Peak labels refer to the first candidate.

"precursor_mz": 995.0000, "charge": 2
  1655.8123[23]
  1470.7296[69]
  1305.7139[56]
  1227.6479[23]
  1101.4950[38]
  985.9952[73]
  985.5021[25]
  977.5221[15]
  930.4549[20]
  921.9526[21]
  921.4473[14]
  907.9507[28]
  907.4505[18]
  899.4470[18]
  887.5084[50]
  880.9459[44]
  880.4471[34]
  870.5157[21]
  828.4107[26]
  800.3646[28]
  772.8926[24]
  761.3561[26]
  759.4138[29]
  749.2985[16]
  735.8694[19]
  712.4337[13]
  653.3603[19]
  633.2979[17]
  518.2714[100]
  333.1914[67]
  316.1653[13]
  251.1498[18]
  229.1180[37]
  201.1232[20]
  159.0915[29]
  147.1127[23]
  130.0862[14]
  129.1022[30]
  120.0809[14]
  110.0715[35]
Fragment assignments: 147.1127: y1 +K; 333.1914: y2 +W; 518.2714: y4 +GQ; 633.2979: y5 +D; 761.3561: y7 +GA; 1101.4950: y10 +PNE; 880.4471: y15²⁺; 229.1180: b2 +VE; 759.4138: b6; 887.5084: b7 +K; 1227.6479: b10 +PNE; 1470.7296: b13 +GAD; 735.8694: b13²⁺; 1655.8123: b15 +GQ; 828.4107: b15²⁺; 921.4473: b16²⁺ +W; 129.1022: y1-H2O; 130.0862: y1-NH3; 316.1653: y2-NH3; 201.1232: a2; 985.5021: precursor-H2O²⁺; 985.9952: precursor-NH3²⁺; 120.0809: Imm-F; 159.0915: Imm-W; 880.9459: y15²⁺ isotope; 921.9526: b16²⁺ isotope
Peptide: VEFNIRKPNEGADGQWK isolated at M+1
Estimated probability: 90%
Other candidates: none
Modifications: none
Bond coverage: 8 of 16
Source protein: SERPINE1 mRNA-binding protein 1 (SERBP1, Q8NC51)
Precursor neutral mass: 1987.985 Da (M+1 peak)

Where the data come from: The origin of the sample is Homo sapiens. Sample details: strain: HEK293; material: cells; extract: total proteome; method: SILAC labelling; fraction: 06. Protease used: trypsin. Acquired with HCD fragmentation.